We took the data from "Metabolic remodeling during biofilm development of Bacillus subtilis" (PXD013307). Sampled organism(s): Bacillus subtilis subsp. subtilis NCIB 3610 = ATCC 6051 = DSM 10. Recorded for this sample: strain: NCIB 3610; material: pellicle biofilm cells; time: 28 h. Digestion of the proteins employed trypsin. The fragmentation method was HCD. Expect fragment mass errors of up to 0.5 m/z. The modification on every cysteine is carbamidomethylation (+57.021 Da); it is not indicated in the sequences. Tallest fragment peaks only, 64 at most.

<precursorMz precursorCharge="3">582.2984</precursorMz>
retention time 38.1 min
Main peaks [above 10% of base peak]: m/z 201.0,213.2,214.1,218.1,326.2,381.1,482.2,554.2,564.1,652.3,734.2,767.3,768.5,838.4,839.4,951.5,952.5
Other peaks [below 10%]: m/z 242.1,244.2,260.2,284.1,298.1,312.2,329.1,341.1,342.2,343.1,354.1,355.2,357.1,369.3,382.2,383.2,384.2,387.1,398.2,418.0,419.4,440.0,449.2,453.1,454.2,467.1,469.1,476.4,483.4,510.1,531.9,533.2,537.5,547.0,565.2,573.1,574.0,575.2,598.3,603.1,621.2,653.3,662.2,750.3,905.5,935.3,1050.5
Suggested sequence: GSALK(but)ALEGDAEWEAK (prob. 35%)
Precursor neutral mass: 1743.873 Da
Peak annotations: y2-NH3 at 201.0 | y2 at 218.1 | b9²⁺ at 449.2 | y4 at 533.2 | b6 at 598.3 | y5 at 662.2 | y8 at 905.5